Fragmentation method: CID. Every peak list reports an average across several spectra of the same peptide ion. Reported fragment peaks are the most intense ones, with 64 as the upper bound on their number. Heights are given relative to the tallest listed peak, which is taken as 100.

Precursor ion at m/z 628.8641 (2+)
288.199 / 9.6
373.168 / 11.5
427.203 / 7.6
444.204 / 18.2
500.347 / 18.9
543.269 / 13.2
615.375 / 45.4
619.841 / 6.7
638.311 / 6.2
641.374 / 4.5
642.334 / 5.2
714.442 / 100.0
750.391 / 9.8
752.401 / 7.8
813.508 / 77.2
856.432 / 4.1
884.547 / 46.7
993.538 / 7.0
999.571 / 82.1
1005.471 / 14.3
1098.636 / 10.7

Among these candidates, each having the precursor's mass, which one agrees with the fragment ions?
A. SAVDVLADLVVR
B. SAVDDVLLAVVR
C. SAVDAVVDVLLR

The peptide is SAVDAVVDVLLR (C). The b and y ion matches total 4 for A, 4 for B and 13 for C.

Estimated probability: 99%
Annotated peaks: 714.442 y6; 999.571 y9; 813.508 y7; 884.547 y8; 615.375 y5; 500.347 y4; 444.204 b5; 543.269 b6; 373.168 b4; 1098.636 y10; 288.199 y2; 642.334 b7; 856.432 b9